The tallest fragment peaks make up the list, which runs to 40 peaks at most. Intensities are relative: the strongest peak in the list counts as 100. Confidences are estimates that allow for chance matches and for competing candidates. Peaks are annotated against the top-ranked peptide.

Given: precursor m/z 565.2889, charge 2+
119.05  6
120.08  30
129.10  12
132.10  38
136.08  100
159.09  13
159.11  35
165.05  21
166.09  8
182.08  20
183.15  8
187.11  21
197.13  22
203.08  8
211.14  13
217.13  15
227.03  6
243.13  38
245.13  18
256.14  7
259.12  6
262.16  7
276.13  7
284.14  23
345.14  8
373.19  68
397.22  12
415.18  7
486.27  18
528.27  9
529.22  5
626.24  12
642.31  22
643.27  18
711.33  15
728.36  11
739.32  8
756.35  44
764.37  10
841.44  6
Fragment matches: 756.35 (b6), 132.10 (y1), 243.13 (y2-H2O), 642.31 (b5), 643.27 (int PWMNN), 211.14 (b2), 159.09 (imm. W), 397.22 (b3), 728.36 (a6), 528.27 (b4), 183.15 (a2), 739.32 (b6-NH3), 415.18 (int PWM), 529.22 (int PWMN)
Leading candidate: LPWMNNIEL [99%]
Modified residues: none; Molecular formula: C52H80N12O14S; Calculated monoisotopic mass: 1128.5638 Da; Explained intensity: 33%; From protein: Protein furry homolog-like (FRYL, O94915); Position in protein: 1310-1318; Protein's organism: Homo sapiens; Observed mass: 1128.563 Da; Order not fixed by the main ion series: L1-P2, I7-E8

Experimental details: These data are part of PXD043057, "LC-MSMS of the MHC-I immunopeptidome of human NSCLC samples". The sample was sourced from Homo sapiens. No protease was used to prepare these peptides. Spectrometer: orbitrap.